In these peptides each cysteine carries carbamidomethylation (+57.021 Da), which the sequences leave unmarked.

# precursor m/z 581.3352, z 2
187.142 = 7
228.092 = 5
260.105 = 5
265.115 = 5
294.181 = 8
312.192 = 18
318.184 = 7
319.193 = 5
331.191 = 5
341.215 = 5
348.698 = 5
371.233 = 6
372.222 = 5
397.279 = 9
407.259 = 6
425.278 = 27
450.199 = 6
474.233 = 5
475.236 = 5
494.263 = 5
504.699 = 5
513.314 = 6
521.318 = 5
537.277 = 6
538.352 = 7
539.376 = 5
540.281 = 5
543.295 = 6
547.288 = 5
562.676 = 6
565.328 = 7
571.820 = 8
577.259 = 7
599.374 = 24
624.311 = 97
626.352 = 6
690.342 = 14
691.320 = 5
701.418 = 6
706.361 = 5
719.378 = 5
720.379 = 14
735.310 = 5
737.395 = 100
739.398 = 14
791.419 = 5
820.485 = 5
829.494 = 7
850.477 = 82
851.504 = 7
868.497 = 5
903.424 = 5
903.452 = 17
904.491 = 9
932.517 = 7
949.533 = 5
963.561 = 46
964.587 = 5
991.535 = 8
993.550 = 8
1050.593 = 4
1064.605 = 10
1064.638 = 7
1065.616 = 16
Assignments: 294.181 is b3-H2O; 312.192 is b3; 397.279 is a4; 407.259 is b4-H2O; 425.278 is b4; 450.199 is internal SAYQ; 537.277 is y4; 538.352 is b5; 624.311 is y5; 719.378 is y6-H2O; 720.379 is y6-NH3; 737.395 is y6; 850.477 is y7; 963.561 is y8; 1064.605 is y9
Putative peptide: PTIILSAYQR (99%)
Modified residues: none
Elemental formula: C53H88N14O15
Explained intensity: 57%
Bonds covered: 6 of 9
Protein match: Nuclear pore complex protein Nup88 (NUP88, Q99567)
Taxon: Homo sapiens

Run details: The sample under study is from Homo sapiens. The sample: strain: FreeStyle 293-F; material: cells; treatment: biotinylated GCGR antagonist; dose: 1 µM; time: 10 min. Proteins were digested with trypsin.